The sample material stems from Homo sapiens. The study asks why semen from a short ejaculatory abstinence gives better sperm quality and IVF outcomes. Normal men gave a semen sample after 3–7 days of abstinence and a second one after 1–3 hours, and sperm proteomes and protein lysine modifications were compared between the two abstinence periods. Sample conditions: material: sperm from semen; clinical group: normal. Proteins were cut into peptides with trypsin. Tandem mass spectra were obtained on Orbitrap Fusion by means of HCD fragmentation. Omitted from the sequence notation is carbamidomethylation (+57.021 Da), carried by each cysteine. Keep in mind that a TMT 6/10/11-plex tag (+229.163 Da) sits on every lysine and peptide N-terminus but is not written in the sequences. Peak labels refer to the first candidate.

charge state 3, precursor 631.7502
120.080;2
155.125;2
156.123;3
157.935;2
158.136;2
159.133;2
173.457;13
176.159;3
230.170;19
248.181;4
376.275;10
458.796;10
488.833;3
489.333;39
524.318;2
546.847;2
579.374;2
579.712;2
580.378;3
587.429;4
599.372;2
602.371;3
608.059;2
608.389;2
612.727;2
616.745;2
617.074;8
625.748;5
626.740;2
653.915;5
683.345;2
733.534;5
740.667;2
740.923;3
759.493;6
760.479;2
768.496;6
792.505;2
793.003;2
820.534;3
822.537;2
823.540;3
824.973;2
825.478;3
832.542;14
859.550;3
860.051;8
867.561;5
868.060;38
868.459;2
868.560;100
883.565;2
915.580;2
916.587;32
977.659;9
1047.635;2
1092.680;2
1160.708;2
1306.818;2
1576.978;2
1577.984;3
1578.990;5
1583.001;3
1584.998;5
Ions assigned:
230.170: cleaved tag
376.275: y1
458.796: b4(2+)
489.333: y4(2+)
524.318: b5(2+)
546.847: y5(2+)
587.429: b1
625.748: p-H2O(3+)
653.915: y7(2+)
733.534: y2
759.493: b7(2+)
916.587: b4
977.659: y4
1047.635: b5
1092.680: y5
1160.708: b6
1306.818: y7
Call: KTLDMIKK
Confidence: 99%
PTMs: only the fixed ones
Calculated mass: 1892.2304 Da
Measured neutral mass: 1892.229 Da
Residues the ladder does not order: T2-L3